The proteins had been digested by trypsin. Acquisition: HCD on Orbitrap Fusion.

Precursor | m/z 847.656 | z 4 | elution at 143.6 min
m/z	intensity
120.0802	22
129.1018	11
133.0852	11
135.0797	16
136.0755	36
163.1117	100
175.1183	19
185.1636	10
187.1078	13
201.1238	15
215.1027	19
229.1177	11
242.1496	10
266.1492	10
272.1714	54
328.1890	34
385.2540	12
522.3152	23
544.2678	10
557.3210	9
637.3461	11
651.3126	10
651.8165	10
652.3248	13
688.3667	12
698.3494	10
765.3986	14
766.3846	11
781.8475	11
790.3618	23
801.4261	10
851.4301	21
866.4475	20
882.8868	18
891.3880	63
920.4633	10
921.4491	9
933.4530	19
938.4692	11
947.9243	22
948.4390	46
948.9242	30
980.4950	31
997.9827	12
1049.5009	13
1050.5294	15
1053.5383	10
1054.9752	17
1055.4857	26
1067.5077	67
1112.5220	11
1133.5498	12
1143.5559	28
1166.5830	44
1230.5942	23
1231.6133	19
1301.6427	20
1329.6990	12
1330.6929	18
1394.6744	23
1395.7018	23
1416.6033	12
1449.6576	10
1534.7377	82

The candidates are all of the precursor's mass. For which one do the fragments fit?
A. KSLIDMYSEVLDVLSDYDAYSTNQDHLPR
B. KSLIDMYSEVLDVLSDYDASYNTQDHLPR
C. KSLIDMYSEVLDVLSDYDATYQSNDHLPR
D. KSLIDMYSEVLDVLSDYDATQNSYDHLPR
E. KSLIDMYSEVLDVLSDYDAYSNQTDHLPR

Choose B, KSLIDMYSEVLDVLSDYDASYNTQDHLPR. The number of matched b and y ions is 21 for A, 23 for B, 19 for C, 19 for D and 21 for E.

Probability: 0.99
Annotation:
- 136.0755: imm Y
- 175.1183: y(1)
- 187.1078: int. DV-CO
- 201.1238: int. SL
- 215.1027: int. DV
- 229.1177: int. ID
- 272.1714: y(2)
- 328.1890: int. VLD
- 385.2540: y(3)
- 522.3152: y(4)
- 557.3210: b(5)
- 637.3461: y(5)
- 651.3126: y(11)²⁺
- 651.8165: y(11)²⁺+i
- 688.3667: b(6)
- 765.3986: y(6)
- 781.8475: y(13)-NH3²⁺
- 790.3618: y(13)²⁺
- 851.4301: b(7)
- 866.4475: y(7)
- 882.8868: y(15)-NH3²⁺
- 891.3880: y(15)²⁺
- 920.4633: b(8)-H2O
- 921.4491: b(8)-NH3
- 938.4692: b(8)
- 947.9243: y(16)²⁺
- 980.4950: y(8)
- 1049.5009: b(9)-H2O
- 1054.9752: y(18)²⁺
- 1055.4857: y(18)²⁺+i
- 1067.5077: b(9)
- 1143.5559: y(9)
- 1166.5830: b(10)
- 1230.5942: y(10)
- 1301.6427: y(11)
- 1394.6744: b(12)